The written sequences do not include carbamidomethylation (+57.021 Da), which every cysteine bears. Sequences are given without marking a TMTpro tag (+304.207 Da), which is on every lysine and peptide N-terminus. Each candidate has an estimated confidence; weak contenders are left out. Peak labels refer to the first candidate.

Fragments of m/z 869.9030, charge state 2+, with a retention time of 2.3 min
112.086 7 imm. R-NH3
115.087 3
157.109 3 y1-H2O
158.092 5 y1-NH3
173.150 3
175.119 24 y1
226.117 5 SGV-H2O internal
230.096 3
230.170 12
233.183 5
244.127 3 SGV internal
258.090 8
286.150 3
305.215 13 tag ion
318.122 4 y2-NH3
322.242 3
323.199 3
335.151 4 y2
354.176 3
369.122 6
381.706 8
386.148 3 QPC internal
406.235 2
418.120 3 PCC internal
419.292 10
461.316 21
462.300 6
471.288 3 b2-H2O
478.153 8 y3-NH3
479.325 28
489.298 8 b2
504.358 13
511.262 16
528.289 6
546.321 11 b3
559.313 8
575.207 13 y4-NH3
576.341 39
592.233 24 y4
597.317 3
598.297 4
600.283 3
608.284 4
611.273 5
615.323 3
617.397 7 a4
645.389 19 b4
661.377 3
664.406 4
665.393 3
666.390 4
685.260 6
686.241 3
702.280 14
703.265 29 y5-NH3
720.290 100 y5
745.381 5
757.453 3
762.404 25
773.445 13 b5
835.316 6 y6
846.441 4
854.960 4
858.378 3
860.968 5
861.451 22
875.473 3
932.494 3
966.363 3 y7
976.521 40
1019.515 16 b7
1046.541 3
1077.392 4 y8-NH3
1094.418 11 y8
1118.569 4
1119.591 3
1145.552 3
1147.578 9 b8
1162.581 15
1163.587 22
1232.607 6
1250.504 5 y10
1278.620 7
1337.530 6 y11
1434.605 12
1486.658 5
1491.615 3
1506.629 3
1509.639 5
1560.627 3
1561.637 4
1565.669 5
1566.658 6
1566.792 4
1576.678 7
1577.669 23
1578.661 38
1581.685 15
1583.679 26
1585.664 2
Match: PSGVQMDQPCCR 0.99
Modified residues: only the fixed ones
Error: -0.4 ppm
Matched intensity: 38%
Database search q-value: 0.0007
Protein: Endophilin-A1 (SH3GL2, Q99962)
Neutral mass: 1737.791 Da
Residues the ladder does not order: P9-C10

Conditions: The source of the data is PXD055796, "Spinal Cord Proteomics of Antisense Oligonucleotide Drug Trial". The sample under study is from Homo sapiens. Recorded for this sample: run type: fraction series; material: spinal cord tissue; extract: high-pH reversed-phase peptide fraction; fraction: 60. Digestion enzyme: trypsin. Fragmentation was carried out by HCD, with Orbitrap Astral as the instrument.